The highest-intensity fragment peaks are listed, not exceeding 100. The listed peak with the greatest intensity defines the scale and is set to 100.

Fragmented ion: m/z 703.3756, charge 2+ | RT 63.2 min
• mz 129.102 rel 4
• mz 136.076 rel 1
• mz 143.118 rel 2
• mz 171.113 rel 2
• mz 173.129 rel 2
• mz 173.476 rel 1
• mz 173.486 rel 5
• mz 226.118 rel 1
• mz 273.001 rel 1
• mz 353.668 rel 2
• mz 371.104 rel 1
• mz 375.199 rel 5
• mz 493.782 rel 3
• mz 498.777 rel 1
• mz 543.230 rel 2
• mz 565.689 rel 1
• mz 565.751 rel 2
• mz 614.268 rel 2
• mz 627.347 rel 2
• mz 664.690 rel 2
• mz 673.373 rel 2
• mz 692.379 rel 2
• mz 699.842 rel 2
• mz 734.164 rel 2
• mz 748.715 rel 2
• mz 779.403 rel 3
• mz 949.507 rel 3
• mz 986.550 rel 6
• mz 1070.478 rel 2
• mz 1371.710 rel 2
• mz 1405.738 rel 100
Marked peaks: y(3)+ = 375.199, y(6)+ = 692.379, y(7)+ = 779.403, y(9)+ = 949.507, b(2)+ = 171.113, b(7)+ = 627.347, a(2)+ = 143.118, precursor+ = 1405.738
Sequence: GLASQGISFGIKNN
Match confidence: 90%
Close rivals: nothing close
Mods: none | Precursor mass error: +0.4 ppm | Matched intensity: 71% | Backbone bonds with an ion: 5 of 13 | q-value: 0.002 | Source protein: G patch domain-containing protein 8 (GPATCH8, Q9UKJ3) | Location: 277-290 | Taxon: Homo sapiens | Measured neutral mass: 1404.737 Da

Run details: The sample under study is from Homo sapiens. Sample conditions: run type: fraction series; strain: SK-N-MC expressing HLA-A*02:01; material: cells; health: Ewing sarcoma; treatment: untreated; extract: HLA class I peptides (bb7.2 immunoprecipitation); fraction: 10. The analysis was done without digesting the sample with a protease. The peptides were measured on Orbitrap Fusion.